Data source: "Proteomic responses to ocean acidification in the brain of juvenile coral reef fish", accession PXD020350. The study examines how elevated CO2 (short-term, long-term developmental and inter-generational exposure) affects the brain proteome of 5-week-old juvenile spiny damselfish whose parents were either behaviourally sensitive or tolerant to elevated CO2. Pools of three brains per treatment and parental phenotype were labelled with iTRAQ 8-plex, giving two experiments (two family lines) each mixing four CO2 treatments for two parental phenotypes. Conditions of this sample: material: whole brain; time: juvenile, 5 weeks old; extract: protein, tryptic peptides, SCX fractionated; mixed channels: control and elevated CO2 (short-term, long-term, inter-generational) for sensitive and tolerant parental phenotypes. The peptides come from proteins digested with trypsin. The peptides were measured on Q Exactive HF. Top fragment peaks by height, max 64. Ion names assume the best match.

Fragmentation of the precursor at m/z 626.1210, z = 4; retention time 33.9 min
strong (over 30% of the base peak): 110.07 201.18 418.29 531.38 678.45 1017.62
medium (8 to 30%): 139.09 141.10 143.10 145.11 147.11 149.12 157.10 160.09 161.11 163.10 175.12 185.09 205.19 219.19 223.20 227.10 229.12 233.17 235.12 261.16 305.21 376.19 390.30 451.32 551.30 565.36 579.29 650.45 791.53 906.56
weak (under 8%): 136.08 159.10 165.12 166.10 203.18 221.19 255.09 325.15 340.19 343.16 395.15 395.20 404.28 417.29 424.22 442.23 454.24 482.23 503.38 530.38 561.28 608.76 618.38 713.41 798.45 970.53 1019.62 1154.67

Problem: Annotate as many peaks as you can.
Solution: {"110.07": "immonium H", "157.10": "int. PS-28", "185.09": "int. PS", "227.10": "int. PE", "229.12": "int. LD", "233.17": "int. LF-28", "235.12": "int. HP", "261.16": "int. LF", "305.21": "whole tag", "340.19": "int. PEI", "343.16": "int. PSGT", "376.19": "int. FLD", "390.30": "a1", "395.20": "int. GTVH", "418.29": "b1", "442.23": "int. PSGTV", "451.32": "y1", "503.38": "a2", "531.38": "b2", "565.36": "y2", "579.29": "int. PSGTVH", "618.38": "y8-18(2+)", "650.45": "a3", "678.45": "b3", "791.53": "b4", "798.45": "y12(2+)", "906.56": "b5", "1017.62": "y6", "1154.67": "y7"}

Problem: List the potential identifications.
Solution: (itraq8)-ILFLDPSGTVHPEIINK(itraq8)
Probability: 99%
Lower-ranked matches: none found

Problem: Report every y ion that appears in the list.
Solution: y1, y2, y6, y7 and y12.

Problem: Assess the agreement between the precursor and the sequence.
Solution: Theory gives m/z 626.1201; the error is then +1.4 ppm.

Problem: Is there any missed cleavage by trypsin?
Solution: Count: 0.

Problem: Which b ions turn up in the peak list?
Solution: b1, b2, b3, b4 and b5.